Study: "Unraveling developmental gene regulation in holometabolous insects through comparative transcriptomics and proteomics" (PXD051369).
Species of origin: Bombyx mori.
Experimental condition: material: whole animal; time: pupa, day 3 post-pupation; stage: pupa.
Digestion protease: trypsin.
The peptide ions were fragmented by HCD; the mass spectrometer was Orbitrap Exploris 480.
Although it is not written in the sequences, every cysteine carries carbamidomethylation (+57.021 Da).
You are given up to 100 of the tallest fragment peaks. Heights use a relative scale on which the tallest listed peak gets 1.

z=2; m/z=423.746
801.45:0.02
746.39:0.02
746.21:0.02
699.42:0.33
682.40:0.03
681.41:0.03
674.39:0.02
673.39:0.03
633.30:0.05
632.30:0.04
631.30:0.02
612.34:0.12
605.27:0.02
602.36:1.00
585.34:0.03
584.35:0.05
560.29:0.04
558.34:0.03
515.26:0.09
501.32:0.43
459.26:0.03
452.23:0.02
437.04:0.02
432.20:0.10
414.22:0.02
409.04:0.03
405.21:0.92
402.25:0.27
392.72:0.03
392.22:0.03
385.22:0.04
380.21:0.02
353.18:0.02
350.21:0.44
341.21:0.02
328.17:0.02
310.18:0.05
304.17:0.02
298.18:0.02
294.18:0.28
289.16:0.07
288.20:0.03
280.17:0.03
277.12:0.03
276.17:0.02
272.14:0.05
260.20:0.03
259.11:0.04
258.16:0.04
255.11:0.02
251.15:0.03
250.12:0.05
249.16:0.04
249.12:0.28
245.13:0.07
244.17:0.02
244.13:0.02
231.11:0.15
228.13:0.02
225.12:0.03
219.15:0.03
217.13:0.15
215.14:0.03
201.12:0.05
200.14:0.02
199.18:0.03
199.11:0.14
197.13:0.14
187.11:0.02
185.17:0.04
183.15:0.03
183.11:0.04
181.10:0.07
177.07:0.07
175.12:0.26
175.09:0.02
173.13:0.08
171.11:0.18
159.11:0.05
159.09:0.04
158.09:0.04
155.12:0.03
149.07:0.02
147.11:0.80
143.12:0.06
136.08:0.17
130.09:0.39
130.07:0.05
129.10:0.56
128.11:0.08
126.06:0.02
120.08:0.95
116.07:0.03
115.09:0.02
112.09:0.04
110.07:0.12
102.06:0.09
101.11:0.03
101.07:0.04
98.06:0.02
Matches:
1. FPTVLNR | 99%
Calculated monoisotopic mass: 845.4759 Da; Share of listed intensity explained: 39%; Backbone bonds with an ion: 6 of 6; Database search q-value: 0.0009; From protein: Uncharacterized protein (A0A8R2R8H9); Protein's organism: Bombyx mori; Observed mass: 845.477 Da
Annotated peaks:
  175.12 y1
  289.16 y2
  402.25 y3
  501.32 y4
  602.36 y5
  699.42 y6
  350.21 y6(2+)
  245.13 b2
  158.09 y1-NH3
  272.14 y2-NH3
  385.22 y3-NH3
  584.35 y5-H2O
  681.41 y6-H2O
  341.21 y6-H2O(2+)
  328.17 b3-H2O
  217.13 a2
  280.17 int PTV-H2O
  298.18 int PTV
  112.09 imm(R-NH3)
  120.08 imm(F)